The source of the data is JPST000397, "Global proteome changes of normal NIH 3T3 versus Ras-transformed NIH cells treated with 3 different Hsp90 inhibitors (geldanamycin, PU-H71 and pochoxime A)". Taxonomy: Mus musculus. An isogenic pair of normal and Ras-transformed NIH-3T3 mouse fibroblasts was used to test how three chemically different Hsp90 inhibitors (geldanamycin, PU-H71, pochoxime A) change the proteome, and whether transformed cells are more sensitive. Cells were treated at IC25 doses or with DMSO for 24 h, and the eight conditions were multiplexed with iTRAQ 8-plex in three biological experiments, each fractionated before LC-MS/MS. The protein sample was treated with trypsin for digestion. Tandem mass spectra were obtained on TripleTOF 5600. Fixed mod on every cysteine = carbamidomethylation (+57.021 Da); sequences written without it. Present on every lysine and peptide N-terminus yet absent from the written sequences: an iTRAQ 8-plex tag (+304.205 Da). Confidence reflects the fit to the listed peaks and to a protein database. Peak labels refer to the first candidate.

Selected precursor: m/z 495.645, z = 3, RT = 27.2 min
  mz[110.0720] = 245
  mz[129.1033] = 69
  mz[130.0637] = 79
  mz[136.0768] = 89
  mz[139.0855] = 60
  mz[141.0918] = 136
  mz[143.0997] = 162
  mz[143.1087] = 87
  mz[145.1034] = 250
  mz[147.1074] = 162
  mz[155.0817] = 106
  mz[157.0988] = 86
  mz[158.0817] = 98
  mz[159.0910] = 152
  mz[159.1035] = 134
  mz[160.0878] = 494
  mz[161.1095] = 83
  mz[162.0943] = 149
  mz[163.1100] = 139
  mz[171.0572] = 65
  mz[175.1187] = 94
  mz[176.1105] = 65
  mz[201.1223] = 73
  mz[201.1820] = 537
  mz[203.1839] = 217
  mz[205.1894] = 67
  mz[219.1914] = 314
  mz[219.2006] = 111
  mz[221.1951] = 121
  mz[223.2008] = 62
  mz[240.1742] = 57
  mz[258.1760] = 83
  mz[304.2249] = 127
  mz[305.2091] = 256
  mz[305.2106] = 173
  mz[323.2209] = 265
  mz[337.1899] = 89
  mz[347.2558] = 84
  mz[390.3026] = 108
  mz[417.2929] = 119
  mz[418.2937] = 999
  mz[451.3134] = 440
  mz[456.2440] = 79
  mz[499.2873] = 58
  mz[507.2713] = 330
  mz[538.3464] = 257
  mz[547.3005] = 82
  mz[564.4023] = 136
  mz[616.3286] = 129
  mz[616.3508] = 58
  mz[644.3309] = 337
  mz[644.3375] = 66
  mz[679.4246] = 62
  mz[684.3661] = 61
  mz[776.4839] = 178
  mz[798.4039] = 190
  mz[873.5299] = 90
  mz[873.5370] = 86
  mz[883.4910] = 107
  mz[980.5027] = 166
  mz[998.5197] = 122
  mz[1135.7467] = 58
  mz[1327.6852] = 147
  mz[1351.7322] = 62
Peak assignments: 305.2106 [tag ion], 390.3026 [a_1], 418.2937 [b_1], 451.3134 [y_1], 564.4023 [y_2], 679.4246 [y_3], 776.4839 [y_4], 873.5370 [y_5]
Top candidate: LPPPPDIK
Match probability: 99%
Modified residues: only the fixed ones
Matched intensity: 21%
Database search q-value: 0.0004
Protein match: RNA-binding protein FXR1 (Fxr1, Q61584)
Precursor neutral mass: 1483.913 Da